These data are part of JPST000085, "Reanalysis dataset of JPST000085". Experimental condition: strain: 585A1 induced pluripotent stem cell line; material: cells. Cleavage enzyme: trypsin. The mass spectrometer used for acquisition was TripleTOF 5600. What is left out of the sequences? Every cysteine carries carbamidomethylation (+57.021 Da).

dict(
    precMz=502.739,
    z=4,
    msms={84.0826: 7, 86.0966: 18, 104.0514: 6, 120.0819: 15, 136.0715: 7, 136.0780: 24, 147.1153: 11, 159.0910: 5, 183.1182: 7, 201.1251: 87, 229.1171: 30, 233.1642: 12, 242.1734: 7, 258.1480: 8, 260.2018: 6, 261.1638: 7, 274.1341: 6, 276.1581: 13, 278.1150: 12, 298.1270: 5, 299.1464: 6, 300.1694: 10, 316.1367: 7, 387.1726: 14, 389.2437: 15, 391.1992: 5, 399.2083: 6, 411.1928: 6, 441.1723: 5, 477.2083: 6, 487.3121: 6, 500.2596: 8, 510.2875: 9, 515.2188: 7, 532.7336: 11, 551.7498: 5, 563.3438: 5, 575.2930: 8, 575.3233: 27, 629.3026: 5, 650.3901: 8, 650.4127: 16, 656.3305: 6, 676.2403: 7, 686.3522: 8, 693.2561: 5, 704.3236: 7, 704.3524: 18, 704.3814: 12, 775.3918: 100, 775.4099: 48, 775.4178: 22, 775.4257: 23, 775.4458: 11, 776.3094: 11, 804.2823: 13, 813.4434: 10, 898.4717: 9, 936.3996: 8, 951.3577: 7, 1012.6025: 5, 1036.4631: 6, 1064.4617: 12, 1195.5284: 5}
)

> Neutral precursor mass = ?
2006.927 Da; that is (m/z − 1.00728) times 4.

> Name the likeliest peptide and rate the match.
{"LFECDRDQMYYNLLK": "near certain"}

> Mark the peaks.
84.08: Imm-K-NH3, 86.10: Imm-L/I, 104.05: Imm-M, 120.08: Imm-F, 136.08: Imm-Y, 147.12: y1, 233.16: a2, 260.20: y2, 261.16: b2, 411.19: b6++, 532.73: b8++, 650.39: y5, 936.40: b7, 1036.46: a8, 1064.46: b8

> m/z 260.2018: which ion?
m/z 260.2018 is identified as y2, representing the last 2 residues (LK), charge 1+.

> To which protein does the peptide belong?
Leucine-rich PPR motif-containing protein, mitochondrial (LRPPRC, P42704), residues 949 to 963.